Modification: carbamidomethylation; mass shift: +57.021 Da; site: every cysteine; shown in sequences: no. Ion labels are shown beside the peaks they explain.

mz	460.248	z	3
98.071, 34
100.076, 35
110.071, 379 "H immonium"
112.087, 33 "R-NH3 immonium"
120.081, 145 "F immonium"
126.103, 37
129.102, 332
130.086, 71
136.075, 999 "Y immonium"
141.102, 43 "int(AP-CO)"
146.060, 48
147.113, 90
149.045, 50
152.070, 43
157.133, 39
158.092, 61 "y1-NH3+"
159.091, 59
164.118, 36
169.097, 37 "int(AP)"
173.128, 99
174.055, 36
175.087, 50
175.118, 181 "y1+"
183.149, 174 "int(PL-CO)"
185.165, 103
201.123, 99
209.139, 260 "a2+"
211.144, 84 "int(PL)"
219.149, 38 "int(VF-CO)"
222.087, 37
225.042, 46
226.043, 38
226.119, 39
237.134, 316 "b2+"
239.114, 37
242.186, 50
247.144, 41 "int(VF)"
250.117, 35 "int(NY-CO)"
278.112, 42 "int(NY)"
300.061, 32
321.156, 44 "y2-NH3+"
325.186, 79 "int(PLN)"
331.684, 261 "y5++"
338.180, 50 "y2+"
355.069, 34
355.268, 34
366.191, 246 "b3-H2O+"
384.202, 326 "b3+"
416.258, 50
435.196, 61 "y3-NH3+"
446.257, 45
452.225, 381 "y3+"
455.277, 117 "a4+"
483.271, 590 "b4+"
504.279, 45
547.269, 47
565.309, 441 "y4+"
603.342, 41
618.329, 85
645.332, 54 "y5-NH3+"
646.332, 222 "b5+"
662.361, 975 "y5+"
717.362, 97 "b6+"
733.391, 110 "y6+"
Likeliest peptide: HVFVYAPLNYR (confidence 99%)
Modified residues: none | Monoisotopic mass: 1377.7194 Da | Intensity explained: 78% | Protein: Cytidylate kinase (HMP0721_0653, E6MF70) | Species: Pseudoramibacter alactolyticus | Observed mass: 1377.722 Da

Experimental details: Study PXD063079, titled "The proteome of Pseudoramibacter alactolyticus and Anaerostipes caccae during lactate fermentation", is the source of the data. Species listed for the study: Anaerostipes caccae and Pseudoramibacter alactolyticus. The digest was prepared with trypsin. The peptide ions were fragmented by HCD; the mass spectrometer was Q Exactive.